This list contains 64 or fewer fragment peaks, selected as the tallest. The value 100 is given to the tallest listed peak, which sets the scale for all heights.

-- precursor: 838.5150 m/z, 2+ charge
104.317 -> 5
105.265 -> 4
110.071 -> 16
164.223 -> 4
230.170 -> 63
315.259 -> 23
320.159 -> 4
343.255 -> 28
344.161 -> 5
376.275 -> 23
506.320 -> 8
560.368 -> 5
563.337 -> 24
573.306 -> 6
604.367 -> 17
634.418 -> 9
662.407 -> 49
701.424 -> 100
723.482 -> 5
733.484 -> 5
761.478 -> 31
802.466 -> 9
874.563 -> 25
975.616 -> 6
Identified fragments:
mz,ion
230.17,whole tag
315.26,a1
320.16,int YGV
343.26,b1
376.28,y1
506.32,b2
563.34,b3
604.37,y3
634.42,a4
662.41,b4
701.42,y4
733.48,a5
761.48,b5
802.47,y5
874.56,b6
975.62,b7
Putative peptide: (+229.16)-LYGVVLTPPMK(+229.16), firm, 99%
Chemical formula: C74[13C]8H136N14[15N]2O18S
Monoisotopic mass: 1675.0148 Da
Precursor mass error: +0.4 ppm
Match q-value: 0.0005
Residues the ladder does not order: P9-M10

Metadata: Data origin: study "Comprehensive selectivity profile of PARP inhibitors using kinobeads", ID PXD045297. Biological source: Homo sapiens. Recorded for this sample: material: lysate mix of HEK293, K-562, HepG2 cells and placenta; method: kinobeads pull-down, TMT labelled. Proteolysis was carried out with trypsin.